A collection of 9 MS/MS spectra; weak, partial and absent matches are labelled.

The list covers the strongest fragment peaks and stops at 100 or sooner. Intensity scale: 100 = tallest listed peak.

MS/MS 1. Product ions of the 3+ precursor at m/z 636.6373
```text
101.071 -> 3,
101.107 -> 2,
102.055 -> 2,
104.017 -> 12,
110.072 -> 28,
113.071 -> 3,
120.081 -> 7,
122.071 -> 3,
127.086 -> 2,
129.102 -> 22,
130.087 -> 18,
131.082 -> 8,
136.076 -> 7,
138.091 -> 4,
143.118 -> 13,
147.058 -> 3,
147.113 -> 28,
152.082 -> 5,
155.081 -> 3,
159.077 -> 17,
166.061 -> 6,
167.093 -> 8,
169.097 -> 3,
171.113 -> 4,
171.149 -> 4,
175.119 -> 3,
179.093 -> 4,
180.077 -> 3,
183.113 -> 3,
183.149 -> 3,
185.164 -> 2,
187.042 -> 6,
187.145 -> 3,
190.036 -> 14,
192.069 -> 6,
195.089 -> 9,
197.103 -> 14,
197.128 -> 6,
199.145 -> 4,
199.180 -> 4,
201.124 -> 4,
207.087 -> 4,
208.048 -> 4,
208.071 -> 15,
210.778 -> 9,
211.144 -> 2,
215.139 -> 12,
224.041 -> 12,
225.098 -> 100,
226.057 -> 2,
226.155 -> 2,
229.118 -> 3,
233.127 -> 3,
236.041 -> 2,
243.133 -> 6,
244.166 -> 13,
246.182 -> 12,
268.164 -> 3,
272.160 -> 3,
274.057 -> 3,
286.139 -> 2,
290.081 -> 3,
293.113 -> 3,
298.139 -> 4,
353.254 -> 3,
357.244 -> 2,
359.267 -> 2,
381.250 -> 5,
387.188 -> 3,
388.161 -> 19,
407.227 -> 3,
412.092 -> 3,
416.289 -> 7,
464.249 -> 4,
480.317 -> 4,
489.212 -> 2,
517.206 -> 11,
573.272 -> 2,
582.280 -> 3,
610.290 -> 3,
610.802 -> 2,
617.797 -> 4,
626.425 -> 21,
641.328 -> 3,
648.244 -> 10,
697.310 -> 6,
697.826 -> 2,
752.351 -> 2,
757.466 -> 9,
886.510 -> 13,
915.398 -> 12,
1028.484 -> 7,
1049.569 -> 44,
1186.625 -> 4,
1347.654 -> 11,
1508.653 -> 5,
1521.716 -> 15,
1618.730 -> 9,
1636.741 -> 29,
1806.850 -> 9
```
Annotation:
y15 1806.850
b14 1618.730
Imm-Y 136.076
y1 175.119
Imm-E 102.055
Imm-K 101.107
Peptide: TTNIKMGKEYYGTMDR - 50%; else other - 50%

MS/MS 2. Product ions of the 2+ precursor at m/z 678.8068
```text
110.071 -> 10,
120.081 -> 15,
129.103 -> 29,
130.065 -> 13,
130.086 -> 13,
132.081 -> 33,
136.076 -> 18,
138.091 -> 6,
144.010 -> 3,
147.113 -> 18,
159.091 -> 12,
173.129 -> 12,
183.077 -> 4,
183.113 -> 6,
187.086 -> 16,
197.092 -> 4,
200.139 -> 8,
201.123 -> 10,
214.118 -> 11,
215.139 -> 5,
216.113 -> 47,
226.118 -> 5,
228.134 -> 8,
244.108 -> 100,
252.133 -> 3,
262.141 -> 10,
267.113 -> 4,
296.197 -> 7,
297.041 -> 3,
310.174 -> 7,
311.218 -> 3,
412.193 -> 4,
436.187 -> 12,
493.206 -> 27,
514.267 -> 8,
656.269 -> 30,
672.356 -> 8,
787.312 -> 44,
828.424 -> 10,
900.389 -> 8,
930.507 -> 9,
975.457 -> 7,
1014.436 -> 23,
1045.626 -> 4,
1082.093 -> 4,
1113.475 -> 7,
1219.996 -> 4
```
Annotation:
b2 244.108
a2 216.113
y6 787.312
y5 656.269
y1-H2O 129.103
y4 493.206
y8 1014.436
Imm-Y 136.076
y1 147.113
y1-NH3 130.086
Imm-W 159.091
y3 436.187
int(VN) 214.118
y2 262.141
int(NI-CO) 200.139
y7 900.389
int(NI) 228.134
Peptide: GWVNIMYGC[+71.0371]DK - 90%

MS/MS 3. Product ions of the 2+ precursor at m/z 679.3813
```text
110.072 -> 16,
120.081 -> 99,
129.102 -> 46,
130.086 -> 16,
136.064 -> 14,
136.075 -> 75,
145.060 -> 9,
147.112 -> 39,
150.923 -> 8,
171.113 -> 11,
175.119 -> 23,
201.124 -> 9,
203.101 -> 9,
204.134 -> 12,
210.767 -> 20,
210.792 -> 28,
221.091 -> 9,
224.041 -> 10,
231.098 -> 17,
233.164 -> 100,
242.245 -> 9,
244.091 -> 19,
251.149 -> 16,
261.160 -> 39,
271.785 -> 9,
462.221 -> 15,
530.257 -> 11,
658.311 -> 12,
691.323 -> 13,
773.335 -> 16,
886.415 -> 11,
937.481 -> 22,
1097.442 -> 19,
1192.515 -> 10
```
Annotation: none made
Peptide: no reliable match

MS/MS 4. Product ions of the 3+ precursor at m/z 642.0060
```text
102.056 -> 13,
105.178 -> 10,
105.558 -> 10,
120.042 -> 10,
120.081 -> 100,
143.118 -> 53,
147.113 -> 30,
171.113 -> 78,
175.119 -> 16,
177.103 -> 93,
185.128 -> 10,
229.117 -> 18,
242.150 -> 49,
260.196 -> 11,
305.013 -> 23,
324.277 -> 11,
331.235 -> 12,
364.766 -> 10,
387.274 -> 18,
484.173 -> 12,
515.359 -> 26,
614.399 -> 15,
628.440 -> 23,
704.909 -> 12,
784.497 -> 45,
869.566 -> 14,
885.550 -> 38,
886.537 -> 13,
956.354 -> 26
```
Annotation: none made
Peptide: no reliable match

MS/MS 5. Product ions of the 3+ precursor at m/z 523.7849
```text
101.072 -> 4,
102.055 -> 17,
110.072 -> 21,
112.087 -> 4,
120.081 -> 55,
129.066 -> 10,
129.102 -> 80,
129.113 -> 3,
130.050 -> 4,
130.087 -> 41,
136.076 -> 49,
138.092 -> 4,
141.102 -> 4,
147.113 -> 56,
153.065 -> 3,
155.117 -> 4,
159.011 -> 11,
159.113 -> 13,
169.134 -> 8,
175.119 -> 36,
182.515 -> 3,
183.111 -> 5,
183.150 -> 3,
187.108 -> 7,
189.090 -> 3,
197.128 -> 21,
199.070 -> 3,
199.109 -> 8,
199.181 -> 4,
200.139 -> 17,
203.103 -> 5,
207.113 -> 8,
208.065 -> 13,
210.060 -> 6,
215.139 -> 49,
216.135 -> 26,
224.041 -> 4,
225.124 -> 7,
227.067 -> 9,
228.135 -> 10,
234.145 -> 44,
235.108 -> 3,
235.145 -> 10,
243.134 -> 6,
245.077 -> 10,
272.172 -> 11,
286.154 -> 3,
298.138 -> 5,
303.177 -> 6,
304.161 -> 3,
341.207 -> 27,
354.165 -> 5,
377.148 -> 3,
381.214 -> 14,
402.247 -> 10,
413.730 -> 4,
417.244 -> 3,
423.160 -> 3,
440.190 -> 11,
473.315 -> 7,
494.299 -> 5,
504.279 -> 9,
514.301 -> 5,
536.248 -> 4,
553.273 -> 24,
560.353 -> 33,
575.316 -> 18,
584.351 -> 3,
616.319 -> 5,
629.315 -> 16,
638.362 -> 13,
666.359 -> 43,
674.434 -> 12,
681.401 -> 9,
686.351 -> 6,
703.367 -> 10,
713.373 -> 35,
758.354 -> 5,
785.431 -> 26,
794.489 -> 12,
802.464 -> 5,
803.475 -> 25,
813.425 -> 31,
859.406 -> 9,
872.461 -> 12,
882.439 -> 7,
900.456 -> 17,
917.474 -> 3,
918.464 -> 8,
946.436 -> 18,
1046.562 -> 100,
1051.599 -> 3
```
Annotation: none made
Peptide: none found

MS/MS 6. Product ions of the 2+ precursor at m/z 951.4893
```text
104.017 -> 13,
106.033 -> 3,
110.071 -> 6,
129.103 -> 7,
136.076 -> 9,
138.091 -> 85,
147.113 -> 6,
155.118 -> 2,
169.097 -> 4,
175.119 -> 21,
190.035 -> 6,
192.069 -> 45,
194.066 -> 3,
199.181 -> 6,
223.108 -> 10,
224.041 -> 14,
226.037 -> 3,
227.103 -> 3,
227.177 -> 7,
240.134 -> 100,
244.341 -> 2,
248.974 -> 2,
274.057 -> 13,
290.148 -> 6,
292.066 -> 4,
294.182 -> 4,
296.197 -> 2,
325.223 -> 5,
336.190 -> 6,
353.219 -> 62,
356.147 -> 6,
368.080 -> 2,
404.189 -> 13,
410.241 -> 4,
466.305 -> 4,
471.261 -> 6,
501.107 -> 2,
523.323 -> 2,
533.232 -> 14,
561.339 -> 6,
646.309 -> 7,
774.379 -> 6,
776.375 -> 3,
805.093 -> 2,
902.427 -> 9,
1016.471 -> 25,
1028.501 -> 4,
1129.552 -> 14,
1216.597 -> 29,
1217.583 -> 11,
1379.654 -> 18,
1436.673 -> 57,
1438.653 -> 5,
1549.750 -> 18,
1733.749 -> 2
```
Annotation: none made
Peptide: unidentified

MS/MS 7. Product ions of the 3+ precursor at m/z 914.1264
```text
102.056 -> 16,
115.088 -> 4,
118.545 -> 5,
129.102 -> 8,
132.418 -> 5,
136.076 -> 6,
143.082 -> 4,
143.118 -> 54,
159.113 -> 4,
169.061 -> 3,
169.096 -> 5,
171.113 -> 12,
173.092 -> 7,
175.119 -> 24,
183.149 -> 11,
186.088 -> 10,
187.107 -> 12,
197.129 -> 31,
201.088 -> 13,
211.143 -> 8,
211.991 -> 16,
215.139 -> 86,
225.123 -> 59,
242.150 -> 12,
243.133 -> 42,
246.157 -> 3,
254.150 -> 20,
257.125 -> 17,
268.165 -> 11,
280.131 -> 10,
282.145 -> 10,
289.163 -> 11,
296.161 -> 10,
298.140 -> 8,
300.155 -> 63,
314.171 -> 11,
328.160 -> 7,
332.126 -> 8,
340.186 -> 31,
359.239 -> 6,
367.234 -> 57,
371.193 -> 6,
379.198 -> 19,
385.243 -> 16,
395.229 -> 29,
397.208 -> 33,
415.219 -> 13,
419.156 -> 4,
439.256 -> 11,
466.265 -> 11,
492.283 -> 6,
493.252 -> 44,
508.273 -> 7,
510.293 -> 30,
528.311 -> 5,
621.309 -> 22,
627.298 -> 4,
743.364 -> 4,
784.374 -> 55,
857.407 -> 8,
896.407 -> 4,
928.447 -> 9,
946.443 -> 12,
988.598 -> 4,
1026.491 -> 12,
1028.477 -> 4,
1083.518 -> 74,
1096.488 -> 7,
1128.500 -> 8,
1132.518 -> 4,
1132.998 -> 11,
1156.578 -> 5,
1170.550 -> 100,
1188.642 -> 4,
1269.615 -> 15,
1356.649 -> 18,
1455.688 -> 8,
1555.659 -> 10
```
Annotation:
y10 1170.550
a2 215.139
y9 1083.518
int(GLE) 300.155
b2-H2O 225.123
y6 784.374
int(GL-CO) 143.118
y4 493.252
b2 243.133
b4-H2O 397.208
int(PIE) 340.186
b5-H2O 510.293
y1 175.119
y5 621.309
y12 1356.649
a1 102.056
y11 1269.615
b4 415.219
y8 1026.491
b9 946.443
int(GL) 171.113
int(VS) 187.107
int(PI-CO) 183.149
int(PIEV) 439.256
b3 314.171
y2 289.163
b3-H2O 296.161
int(GLE-H2O) 282.145
int(QG) 186.088
b9-H2O 928.447
int(PI) 211.143
b8-H2O 857.407
int(AT) 173.092
Imm-Y 136.076
b11 1156.578
int(AP) 169.096
int(MTDA) 419.156
int(VS-CO) 159.113
Peptide: ELATIMTDAPIEVSVSGLEYQGFNR - 90%

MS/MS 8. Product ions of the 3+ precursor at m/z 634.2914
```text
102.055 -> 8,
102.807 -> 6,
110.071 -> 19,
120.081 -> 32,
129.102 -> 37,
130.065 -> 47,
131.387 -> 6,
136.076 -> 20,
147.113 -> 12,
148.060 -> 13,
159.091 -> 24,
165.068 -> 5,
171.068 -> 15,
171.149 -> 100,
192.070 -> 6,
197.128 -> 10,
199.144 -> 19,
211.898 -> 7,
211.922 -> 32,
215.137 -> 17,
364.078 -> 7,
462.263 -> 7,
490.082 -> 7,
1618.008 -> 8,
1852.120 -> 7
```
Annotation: none made
Peptide: none found

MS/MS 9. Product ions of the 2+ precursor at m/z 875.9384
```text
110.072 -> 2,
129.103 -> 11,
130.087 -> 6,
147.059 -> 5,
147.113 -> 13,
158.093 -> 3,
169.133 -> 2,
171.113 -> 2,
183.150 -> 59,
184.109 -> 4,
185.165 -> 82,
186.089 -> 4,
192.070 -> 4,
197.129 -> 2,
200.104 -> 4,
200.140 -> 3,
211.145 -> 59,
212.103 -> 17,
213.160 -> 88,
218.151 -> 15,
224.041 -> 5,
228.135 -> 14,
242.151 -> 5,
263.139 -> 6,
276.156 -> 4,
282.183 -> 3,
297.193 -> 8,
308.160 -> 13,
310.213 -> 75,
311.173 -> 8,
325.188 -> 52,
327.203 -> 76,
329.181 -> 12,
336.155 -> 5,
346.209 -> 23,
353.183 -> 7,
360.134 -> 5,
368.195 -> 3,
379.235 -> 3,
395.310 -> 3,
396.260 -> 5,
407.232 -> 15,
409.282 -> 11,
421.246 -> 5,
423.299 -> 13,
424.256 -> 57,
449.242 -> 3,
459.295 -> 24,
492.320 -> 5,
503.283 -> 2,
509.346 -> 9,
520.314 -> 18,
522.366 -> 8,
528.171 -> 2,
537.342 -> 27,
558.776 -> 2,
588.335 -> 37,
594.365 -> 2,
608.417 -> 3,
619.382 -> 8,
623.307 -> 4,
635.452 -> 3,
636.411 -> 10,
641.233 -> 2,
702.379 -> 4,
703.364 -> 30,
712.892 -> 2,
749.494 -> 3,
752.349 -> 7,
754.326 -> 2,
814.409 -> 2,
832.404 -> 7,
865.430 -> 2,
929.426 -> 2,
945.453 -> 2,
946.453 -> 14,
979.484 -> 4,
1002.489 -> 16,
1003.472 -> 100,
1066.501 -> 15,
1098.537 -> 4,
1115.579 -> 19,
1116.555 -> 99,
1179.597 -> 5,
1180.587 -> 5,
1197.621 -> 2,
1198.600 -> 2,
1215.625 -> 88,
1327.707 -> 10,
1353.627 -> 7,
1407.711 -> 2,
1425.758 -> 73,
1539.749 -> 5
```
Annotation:
b2 213.160
a2 185.165
b3 327.203
y9 1066.501
y1 147.113
y1-H2O 129.103
y11 1353.627
y6 752.349
y1-NH3 130.087
int(NAC[+71.0371]) 360.134
y10 1179.597
y2 276.156
y8 979.484
y5 623.307
y7 865.430
Peptide: LVNAC[+71.0371]LSNIEFAEEK - 90%

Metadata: This one is from Bacillus subtilis subsp. subtilis str. 168. Proteolytic enzyme: trypsin. Spectra from Q Exactive.